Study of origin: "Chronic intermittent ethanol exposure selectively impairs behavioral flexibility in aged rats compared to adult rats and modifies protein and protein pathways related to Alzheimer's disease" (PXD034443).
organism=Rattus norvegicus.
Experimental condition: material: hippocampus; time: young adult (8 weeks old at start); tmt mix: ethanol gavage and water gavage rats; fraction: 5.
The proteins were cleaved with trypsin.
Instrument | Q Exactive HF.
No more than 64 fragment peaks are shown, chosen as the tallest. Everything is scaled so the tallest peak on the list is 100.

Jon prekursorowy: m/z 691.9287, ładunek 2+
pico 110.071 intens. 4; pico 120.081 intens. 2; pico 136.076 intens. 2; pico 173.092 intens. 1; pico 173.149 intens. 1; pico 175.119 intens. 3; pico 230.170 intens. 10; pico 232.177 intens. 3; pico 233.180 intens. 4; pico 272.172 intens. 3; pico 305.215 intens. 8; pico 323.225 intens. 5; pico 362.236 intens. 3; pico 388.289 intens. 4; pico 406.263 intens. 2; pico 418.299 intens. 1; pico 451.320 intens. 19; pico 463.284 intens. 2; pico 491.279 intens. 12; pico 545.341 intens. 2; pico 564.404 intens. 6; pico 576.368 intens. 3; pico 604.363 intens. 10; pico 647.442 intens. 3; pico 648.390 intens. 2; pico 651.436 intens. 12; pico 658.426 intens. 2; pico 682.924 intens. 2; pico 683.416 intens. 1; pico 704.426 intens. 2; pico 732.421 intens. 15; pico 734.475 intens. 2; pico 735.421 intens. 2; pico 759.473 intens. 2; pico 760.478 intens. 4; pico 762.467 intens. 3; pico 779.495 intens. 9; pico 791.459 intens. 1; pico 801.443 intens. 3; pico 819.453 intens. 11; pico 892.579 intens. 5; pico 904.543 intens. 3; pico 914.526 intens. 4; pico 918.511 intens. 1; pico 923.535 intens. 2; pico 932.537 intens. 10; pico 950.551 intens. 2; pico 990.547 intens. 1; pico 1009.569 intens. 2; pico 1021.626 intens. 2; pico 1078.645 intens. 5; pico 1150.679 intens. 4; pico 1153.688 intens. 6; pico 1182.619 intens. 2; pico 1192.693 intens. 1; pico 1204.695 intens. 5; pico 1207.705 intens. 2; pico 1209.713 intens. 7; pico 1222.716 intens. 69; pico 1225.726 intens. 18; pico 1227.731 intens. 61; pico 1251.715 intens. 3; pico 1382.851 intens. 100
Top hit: (tmtpro)-GEIQSLK(tmtpro)
ID confidence: confident, 99%
Modifications: a TMTpro tag on the N-terminus and a TMTpro tag on K7
Monoisotopic mass: 1381.8426 Da
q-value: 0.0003
Protein: Unconventional myosin-Va (Myo5a, Q9QYF3)
Protein positions: 1342-1348
Taxon: Rattus norvegicus
Measured neutral mass: 1381.843 Da
Peak assignments: 1382.851 precursor; 451.320 y1; 732.421 b4; 491.279 b2; 651.436 y3; 819.453 b5; 604.363 b3; 932.537 b6; 779.495 y4; 305.215 cleaved tag; 564.404 y2; 892.579 y5; 914.526 b6-H2O; 362.236 b1; 904.543 a6; 801.443 b5-H2O; 576.368 a3; 762.467 y4-NH3; 463.284 a2; 704.426 a4; 682.924 precursor-H2O++; 1021.626 y6; 791.459 a5; 683.416 precursor-NH3++